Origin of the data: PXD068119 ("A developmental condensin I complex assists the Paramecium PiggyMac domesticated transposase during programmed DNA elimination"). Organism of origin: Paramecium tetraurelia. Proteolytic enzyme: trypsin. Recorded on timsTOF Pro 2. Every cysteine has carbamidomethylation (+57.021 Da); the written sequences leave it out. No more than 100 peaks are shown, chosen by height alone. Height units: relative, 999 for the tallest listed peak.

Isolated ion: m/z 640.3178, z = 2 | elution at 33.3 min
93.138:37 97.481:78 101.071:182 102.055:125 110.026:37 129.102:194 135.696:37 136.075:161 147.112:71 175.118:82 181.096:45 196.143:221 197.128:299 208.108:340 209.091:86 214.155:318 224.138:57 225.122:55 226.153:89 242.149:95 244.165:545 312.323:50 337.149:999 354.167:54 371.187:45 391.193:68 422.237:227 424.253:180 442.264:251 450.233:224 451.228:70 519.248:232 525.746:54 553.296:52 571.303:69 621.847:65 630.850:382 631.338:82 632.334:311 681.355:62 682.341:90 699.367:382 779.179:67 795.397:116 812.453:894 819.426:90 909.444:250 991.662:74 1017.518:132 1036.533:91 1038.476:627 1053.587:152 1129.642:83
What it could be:
  QIENYIQSER: 99%
Molecular formula: C54H86N16O20 | Error: +0.5 ppm | Share of listed intensity explained: 29% | Backbone bonds with an ion: 7 of 9 | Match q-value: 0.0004
Marked peaks: 1038.476 (y8), 214.155 (a2), 632.334 (y5), 909.444 (y7), 519.248 (y4), 101.071 (a1), 136.075 (immonium Y), 102.055 (immonium E), 795.397 (y6), 242.149 (b2), 175.118 (y1), 391.193 (y3), 224.138 (b2-H2O), 225.122 (b2-NH3), 354.167 (b3-NH3), 371.187 (b3)
Another precursor seems to contribute: QPQIIQEPTPK/2 at m/z 639.86, with 147.112 (y1), 244.165 (y2), 442.264 (y4), 571.303 (y5), 699.367 (y6), 1053.587 (y9)